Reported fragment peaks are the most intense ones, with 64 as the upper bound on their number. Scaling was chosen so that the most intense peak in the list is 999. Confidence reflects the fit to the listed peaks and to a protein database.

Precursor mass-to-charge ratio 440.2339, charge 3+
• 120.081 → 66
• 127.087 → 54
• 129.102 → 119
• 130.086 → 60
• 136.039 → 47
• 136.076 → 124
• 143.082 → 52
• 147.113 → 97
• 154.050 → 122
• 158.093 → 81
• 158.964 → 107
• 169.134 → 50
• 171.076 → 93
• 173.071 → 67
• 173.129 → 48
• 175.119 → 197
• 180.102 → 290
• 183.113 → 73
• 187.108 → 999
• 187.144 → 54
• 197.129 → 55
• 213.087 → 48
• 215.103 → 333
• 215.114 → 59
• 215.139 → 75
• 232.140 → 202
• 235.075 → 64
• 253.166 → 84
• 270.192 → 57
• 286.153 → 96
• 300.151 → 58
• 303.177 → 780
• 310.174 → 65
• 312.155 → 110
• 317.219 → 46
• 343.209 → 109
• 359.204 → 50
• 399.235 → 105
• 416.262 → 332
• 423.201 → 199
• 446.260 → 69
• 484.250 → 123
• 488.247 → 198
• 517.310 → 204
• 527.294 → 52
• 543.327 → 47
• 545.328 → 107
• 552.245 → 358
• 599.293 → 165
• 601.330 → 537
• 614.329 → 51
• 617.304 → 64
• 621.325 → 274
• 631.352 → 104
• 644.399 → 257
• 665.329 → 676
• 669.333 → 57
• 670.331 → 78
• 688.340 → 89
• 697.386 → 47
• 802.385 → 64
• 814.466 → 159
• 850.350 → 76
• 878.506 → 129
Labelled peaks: y1 +R (175.12), y2 +G (232.14), y3 +A (303.18), y4 +L (416.26), y5 +T (517.31), y6 +N (631.35), b2 +LR (270.19), b3 +E (399.24), b4 +W(diox) (617.30), b5 +A (688.34), b6 +N (802.39), y1-NH3 (158.09), y2-NH3 (215.11), y3-NH3 (286.15), y6-NH3 (614.33), b2-NH3 (253.17), b2-NH3++ (127.09), b4-H2O (599.29), b4-H2O++ (300.15), b5-H2O (670.33)
Best candidate: LREW(diox)ANTLAGR (confidence 90%)
Theoretical neutral mass: 1317.6789 Da | Backbone bonds with an ion: 9 of 10 | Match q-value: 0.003 | Taxon: Candidatus Nitrosocaldus | Neutral mass: 1317.680 Da | Order not fixed by the main ion series: L1-R2

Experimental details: Biological source: Candidatus Nitrosocaldus cavascurensis. Sample conditions: material: cell membrane fraction; medium: freshwater medium with 1 mM ammonium chloride and 1 mM pyruvate; setting: bioreactor batch culture at 68 °C, pH 7.0; extract: n-dodecyl-beta-D-maltoside solubilized membrane proteins, blue-native PAGE gel bands. Proteolysis: trypsin. The measurements were made on Q Exactive HF. Multiply charged fragments may be listed at their singly charged m/z, since the data were charge-deconvoluted.